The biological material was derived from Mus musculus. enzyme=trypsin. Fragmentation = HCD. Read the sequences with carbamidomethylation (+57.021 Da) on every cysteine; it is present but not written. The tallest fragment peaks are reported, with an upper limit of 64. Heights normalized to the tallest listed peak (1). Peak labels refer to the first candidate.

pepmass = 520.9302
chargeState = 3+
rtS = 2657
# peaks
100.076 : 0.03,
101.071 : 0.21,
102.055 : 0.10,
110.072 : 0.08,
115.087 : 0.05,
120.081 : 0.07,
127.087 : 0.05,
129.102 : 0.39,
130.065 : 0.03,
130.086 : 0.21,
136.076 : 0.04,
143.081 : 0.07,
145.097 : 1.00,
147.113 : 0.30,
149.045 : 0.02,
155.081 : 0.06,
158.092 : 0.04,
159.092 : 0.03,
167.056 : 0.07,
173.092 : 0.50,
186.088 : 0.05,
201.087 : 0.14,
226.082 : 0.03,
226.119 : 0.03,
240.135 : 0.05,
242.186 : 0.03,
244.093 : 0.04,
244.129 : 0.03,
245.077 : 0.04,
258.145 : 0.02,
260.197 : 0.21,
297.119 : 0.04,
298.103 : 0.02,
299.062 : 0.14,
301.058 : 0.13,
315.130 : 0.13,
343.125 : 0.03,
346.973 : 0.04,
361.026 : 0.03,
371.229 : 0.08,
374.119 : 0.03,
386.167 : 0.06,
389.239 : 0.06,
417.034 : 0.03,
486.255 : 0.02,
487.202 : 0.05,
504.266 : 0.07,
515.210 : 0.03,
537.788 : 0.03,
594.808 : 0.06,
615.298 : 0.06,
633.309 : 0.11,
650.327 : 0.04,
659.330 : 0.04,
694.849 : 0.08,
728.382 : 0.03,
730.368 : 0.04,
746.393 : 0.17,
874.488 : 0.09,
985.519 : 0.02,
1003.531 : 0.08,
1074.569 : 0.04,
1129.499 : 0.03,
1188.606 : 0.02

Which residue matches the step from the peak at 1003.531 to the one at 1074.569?
That is a gap of 71.038, so it matches alanine (A) (residue mass 71.037).

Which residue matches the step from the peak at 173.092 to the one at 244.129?
A difference of 71.037 is observed; it matches alanine (A), residue mass 71.037.

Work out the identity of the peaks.
102.055: imm E
115.087: int. AA-CO
129.102: y1-H2O
130.086: y1-NH3
143.081: int. AA
145.097: a2
147.113: y1
155.081: b2-H2O
158.092: int. NA-CO
173.092: b2
186.088: int. NA
201.087: int. AE
226.082: int. EN-H2O
226.119: b3-H2O
240.135: int. EK-H2O
242.186: y2-H2O
244.093: int. EN
244.129: b3
245.077: int. ED
258.145: int. EK
260.197: y2
297.119: int. AEN-H2O
315.130: int. AEN
371.229: y3-H2O
374.119: int. EDE
386.167: int. AAEN
389.239: y3
486.255: y4-H2O
487.202: int. IEDE
504.266: y4
537.788: y9++
594.808: y10++
615.298: y5-H2O
633.309: y5
650.327: y11-H2O++
659.330: y11++
694.849: y12++
728.382: y6-H2O
730.368: y13++
746.393: y6
874.488: y7
985.519: y8-H2O
1003.531: y8
1074.569: y9
1188.606: y10

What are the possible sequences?
TAAENAEKIEDELK (confidence 0.99)

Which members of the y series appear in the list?
y1, y2, y3, y4, y5, y6, y7, y8, y9, y10, y11, y12 and y13.

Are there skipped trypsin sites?
1, located after K8.

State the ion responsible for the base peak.
m/z: 145.097 | Ion: a2 | Description: the first 2 residues (TA), charge 1+, minus CO

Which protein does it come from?
Leucine-rich repeat flightless-interacting protein 2 (Lrrfip2, Q91WK0), residues 357 to 370.